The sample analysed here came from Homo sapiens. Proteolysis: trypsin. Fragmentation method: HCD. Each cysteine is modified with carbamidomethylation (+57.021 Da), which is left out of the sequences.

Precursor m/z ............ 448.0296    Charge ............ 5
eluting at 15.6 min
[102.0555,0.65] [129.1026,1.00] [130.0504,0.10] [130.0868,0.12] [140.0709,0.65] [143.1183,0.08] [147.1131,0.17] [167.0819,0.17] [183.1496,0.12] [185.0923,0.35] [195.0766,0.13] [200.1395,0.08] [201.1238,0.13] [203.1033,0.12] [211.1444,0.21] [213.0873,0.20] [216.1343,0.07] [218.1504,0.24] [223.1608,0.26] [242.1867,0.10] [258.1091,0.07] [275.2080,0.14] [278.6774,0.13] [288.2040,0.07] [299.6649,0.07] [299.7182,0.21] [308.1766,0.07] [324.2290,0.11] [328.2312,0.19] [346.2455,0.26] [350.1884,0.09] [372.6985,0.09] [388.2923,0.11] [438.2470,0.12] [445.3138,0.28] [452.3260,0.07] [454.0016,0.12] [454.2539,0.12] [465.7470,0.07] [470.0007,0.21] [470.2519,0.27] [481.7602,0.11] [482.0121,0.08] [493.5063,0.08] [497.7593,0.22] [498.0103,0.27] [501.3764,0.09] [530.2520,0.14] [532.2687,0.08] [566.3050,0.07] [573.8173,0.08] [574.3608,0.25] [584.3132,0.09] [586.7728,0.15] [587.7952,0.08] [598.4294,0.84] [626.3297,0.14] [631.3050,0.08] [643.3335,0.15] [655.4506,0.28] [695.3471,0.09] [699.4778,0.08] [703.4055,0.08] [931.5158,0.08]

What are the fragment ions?
y1+ +K (147.11), y2+ +A (218.15), y3+ +K (346.25), y4+ +V (445.31), y4++ (223.16), y5+ +E (574.36), y6+ +E (703.41), y8+ +DL (931.52), y10++ +SK (573.82), y16+++ (626.33), b5+ (530.25), y1-H2O+ (129.10), y1-NH3+ (130.09), y2-H2O+ (200.14), y2-NH3+ (201.12), y5-H2O++ (278.68), b2-H2O+ (213.09), a1+ (102.06), a2+ (203.10)

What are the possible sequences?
{"ETEGLRQEM(+15.99)SKDLEEVKAK": 0.99}

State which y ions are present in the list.
y1, y2, y3, y4, y5, y6, y8, y10 and y16.